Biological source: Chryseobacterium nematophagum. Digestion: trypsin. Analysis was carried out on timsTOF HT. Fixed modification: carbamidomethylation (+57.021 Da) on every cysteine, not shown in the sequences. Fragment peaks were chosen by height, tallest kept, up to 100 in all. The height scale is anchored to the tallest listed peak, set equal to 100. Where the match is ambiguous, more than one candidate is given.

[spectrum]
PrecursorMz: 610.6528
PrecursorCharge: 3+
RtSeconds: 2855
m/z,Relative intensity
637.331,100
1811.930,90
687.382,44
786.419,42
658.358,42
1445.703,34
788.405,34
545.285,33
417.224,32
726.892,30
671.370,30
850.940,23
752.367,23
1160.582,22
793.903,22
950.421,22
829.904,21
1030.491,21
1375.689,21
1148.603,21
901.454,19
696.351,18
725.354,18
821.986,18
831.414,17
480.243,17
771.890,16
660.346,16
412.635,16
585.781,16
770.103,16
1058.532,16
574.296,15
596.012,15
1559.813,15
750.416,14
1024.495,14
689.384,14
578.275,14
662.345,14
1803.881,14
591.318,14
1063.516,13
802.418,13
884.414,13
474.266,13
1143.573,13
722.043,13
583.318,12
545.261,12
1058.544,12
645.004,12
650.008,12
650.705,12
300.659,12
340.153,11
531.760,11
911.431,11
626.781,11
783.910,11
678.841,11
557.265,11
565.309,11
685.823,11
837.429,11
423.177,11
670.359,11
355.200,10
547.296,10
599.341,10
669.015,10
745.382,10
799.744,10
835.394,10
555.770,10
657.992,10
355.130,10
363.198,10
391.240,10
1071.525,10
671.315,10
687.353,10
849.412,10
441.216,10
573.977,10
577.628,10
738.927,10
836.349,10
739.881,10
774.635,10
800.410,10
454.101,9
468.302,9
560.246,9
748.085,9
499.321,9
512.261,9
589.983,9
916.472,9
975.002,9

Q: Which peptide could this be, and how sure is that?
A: LANFQLIEDQLQNQR (confident, 99%)

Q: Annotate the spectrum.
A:
* 687.38 = b6
* 786.42 = y6
* 658.36 = y5
* 545.29 = y4
* 417.22 = y3
* 1030.49 = y8
* 901.45 = y7
* 574.30 = b5
* 884.41 = y7-NH3
* 1143.57 = y9
* 557.27 = b5-NH3
* 670.36 = b6-NH3

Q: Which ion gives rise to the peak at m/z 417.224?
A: At m/z 417.224 the ion is y3, which denotes the last 3 residues (NQR), charge 1+.